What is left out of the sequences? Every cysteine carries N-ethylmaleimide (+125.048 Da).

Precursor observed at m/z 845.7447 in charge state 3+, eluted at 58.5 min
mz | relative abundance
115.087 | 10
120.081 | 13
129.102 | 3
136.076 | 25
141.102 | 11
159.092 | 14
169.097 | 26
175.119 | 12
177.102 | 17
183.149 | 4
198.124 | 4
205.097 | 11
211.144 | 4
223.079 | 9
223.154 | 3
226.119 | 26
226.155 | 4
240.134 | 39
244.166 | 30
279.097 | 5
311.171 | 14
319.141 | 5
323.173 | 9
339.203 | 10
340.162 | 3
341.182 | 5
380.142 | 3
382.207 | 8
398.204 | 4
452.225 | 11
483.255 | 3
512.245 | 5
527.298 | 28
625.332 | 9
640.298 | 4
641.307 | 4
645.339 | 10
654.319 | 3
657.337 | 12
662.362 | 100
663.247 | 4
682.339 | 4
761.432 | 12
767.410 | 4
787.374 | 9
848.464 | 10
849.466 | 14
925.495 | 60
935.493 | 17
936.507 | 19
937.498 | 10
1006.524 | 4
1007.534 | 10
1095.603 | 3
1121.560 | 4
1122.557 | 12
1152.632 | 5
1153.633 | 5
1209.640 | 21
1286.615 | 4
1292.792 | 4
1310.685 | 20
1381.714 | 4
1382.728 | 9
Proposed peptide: GFNPQLFTSGTTYDASSVPLYNR (very high, 99%)
PTMs: none
Elemental formula: C114H167N29O37
Theoretical neutral mass: 2534.2078 Da
Backbone bonds with an ion: 11 of 22
From protein: Dipeptide-binding protein (dppA, P23847)
Residues: 41-63
Neutral mass: 2534.212 Da
Termini: one end was not made by the enzyme
Annotated peaks: 120.08 (Imm-F); 136.08 (Imm-Y); 175.12 (y1+); 177.10 (a2+); 205.10 (b2+); 319.14 (b3+); 323.17 (y5-NH3++); 339.20 (internal-PQL); 340.16 (internal-NPQ); 452.23 (y3+); 645.34 (y5-NH3+); 657.34 (b6+); 662.36 (y5+); 761.43 (y6+); 787.37 (b7-NH3+); 848.46 (y7+); 935.49 (y8+); 1006.52 (y9+); 1121.56 (y10+)

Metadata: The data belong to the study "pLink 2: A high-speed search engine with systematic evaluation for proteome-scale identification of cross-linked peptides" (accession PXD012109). Material from Escherichia coli was analysed. E. coli BL21 grown in unlabeled or 15N M9, cells mixed 1:1; periplasmic proteins released by osmotic shock with NEM, TCA precipitated, trypsin digested, fractionated; nano LC-MS/MS on Q Exactive HF. The sample: material: periplasmic proteins; medium: M9 medium; mixed: unlabeled and 15N-labeled cells; fraction: 7. The digestion used trypsin. Fragmented by HCD.